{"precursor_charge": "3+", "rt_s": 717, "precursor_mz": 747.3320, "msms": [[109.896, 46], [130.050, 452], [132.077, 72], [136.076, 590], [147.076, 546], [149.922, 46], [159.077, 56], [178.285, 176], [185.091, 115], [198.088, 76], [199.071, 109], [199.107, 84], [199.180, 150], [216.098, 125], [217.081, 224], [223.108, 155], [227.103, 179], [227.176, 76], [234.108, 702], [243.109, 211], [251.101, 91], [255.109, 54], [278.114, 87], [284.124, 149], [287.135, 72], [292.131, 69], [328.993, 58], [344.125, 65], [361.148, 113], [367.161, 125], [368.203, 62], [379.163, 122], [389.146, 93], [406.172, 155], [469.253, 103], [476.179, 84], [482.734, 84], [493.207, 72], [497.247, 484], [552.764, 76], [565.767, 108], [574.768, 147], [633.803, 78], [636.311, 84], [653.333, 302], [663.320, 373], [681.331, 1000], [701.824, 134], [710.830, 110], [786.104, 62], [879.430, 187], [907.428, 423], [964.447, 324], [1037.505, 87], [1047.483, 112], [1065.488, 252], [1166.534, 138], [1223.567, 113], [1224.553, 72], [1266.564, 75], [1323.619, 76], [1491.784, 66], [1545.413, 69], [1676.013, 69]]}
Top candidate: RPGGEPSPEGTTGQSYNQYSQ - very high, 99%
PTMs: none
Molecular formula: C93H138N28O37
Calculated monoisotopic mass: 2238.9778 Da
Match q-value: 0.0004
Protein: Fibronectin (FN1, P02751)
Position in protein: 2426-2446
Species: Homo sapiens
Specificity: one end was not made by the enzyme
Order not fixed by the main ion series: R1-G4, P6-S7, P8-E9, Q14-Y19
Annotation: y1 at 147.076; y2 at 234.108; b4 at 368.203; b5 at 497.247; b7 at 681.331; b9 at 907.428; b10 at 964.447; b10++ at 482.734; b11 at 1065.488; b12 at 1166.534; b13 at 1223.567; y1-NH3 at 130.050; y2-H2O at 216.098; y2-NH3 at 217.081; y3-H2O at 379.163; b7-H2O at 663.320; b11-H2O at 1047.483; b12-H2O++ at 574.768; b15-H2O++ at 710.830; a5 at 469.253; a7 at 653.333; a9 at 879.430; a11 at 1037.505; GT internal at 159.077; PS internal at 185.091; EP-CO internal at 199.107; SY-CO internal at 223.108; EP internal at 227.103; NQ internal at 243.109; SY internal at 251.101; YN internal at 278.114; GEP internal at 284.124; TGQ internal at 287.135; QY internal at 292.131; YNQ internal at 406.172; QSYN internal at 493.207; Y immonium at 136.076

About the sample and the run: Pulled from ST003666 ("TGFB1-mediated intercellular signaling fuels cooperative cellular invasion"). The sample derives from Homo sapiens. The digesting enzyme was trypsin. Recorded with HCD fragmentation (instrument: Thermo Orbitrap Fusion Lumos Tribrid).